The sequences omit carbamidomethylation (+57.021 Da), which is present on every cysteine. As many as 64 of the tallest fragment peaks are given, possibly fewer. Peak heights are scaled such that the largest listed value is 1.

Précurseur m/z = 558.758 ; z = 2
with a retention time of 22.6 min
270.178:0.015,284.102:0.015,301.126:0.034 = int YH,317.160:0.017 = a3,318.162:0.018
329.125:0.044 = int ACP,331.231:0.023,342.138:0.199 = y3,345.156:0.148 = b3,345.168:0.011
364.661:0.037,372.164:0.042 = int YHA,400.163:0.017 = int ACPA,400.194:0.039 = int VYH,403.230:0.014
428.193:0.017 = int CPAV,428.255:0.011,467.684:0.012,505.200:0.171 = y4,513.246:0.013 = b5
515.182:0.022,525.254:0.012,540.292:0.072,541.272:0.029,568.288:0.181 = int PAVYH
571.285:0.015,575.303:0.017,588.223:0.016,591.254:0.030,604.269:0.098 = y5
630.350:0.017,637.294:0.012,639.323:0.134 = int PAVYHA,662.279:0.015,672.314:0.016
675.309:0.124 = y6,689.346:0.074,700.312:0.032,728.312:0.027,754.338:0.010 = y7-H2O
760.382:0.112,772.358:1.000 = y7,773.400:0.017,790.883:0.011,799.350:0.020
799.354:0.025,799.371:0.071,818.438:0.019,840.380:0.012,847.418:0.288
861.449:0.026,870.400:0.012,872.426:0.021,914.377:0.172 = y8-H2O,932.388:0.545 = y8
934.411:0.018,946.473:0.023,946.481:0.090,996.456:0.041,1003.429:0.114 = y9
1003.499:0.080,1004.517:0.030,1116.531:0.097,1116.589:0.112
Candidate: IACPAVYHAD, probability 0.99
PTMs: only the fixed ones
Calculated monoisotopic mass: 1115.5070 Da
From protein: Ornithine carbamoyltransferase (argF, Q9A653)
Position in protein: 186-195
Neutral mass: 1115.501 Da
Cleavage: one end was not made by the enzyme

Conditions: Sampled organism(s): Caulobacter vibrioides NA1000. The protease used was trypsin. Recorded on timsTOF Pro.